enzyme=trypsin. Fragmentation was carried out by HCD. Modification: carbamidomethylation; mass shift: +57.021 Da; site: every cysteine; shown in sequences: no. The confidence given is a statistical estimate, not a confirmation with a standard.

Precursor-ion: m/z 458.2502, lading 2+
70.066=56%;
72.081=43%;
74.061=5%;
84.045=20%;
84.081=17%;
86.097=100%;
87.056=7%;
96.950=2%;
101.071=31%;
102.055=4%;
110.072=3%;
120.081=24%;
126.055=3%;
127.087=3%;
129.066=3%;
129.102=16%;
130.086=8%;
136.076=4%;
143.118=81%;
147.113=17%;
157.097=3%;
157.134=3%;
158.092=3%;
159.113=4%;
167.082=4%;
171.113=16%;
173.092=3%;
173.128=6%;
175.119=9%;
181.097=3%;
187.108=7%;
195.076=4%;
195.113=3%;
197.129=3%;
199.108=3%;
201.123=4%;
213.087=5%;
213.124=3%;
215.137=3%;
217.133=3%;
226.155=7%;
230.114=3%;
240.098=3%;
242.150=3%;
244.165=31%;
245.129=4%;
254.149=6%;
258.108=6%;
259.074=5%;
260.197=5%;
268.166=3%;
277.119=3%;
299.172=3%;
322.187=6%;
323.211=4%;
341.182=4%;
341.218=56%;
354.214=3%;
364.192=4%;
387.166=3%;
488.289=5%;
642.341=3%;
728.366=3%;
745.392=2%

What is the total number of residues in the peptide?
Peptide length = 8 residues.

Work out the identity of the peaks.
[(147.113, "y1"), (244.165, "y2"), (341.218, "y3"), (488.289, "y4"), (745.392, "y6"), (171.113, "b2"), (299.172, "b3"), (129.102, "y1-H2O"), (130.086, "y1-NH3"), (226.155, "y2-H2O"), (728.366, "y6-NH3"), (364.192, "y6-H2O++"), (143.118, "a2"), (195.113, "internal PP"), (217.133, "internal FP-CO"), (230.114, "internal QE-CO"), (240.098, "internal QE-H2O"), (242.150, "internal LQ"), (245.129, "internal FP"), (258.108, "internal QE"), (277.119, "internal EF"), (70.066, "imm(P)"), (84.045, "imm(E-H2O)"), (84.081, "imm(K-NH3)"), (86.097, "imm(L/I)"), (101.071, "imm(Q)"), (102.055, "imm(E)"), (120.081, "imm(F)")]

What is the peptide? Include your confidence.
GLQEFPPK
Posterior probability: 0.99

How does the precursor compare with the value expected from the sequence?
From the calculated m/z, 458.2504, an error of -0.3 ppm follows.

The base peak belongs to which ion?
The identity of the m/z 86.097 peak is imm(L/I): the immonium ion of leucine or isoleucine.

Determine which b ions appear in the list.
b2 and b3.